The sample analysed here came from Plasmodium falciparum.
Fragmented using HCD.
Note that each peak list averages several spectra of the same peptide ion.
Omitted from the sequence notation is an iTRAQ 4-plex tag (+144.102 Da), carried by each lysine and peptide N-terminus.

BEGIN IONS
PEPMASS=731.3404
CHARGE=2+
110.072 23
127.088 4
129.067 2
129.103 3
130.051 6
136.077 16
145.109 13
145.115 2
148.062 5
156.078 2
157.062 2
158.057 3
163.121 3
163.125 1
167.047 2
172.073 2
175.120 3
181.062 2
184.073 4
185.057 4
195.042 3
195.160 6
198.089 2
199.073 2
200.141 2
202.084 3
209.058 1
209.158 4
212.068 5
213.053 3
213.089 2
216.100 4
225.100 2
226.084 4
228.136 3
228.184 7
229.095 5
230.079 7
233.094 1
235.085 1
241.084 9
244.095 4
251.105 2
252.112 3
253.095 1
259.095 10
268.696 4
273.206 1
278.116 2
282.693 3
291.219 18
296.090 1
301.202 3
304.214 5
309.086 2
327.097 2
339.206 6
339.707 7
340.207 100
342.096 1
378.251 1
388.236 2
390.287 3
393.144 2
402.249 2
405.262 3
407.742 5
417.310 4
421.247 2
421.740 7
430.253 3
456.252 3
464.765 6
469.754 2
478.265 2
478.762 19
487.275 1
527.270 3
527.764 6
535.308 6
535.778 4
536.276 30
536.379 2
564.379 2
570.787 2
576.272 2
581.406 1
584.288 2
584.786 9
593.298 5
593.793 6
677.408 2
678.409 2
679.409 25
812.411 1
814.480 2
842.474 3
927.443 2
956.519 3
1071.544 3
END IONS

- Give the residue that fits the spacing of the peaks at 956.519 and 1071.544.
  The difference is 115.025, which corresponds to aspartate (D), residue mass 115.027.

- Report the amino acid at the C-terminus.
  Glutamate, i.e. E.

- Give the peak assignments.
  m/z 148.06: y1 +E
m/z 417.31: b1 +K
m/z 564.38: b2 +F
m/z 679.41: b3 +D
m/z 842.47: b4 +Y
m/z 421.74: b4^2+
m/z 956.52: b5 +N
m/z 478.76: b5^2+
m/z 1071.54: b6 +D
m/z 536.28: b6^2+
m/z 593.30: b7^2+ +N
m/z 130.05: y1-H2O
m/z 259.10: y2-H2O
m/z 469.75: b5-H2O^2+
m/z 527.27: b6-H2O^2+
m/z 527.76: b6-NH3^2+
m/z 584.29: b7-H2O^2+
m/z 584.79: b7-NH3^2+
m/z 536.38: a2
m/z 814.48: a4
m/z 393.14: internal-DYN
m/z 136.08: immonium Y
m/z 145.11: cleaved tag
m/z 593.79: b7^2+ isotope

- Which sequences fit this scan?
  KFDYNDNEE
Confidence: 0.99
Next best: -

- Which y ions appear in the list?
  y1.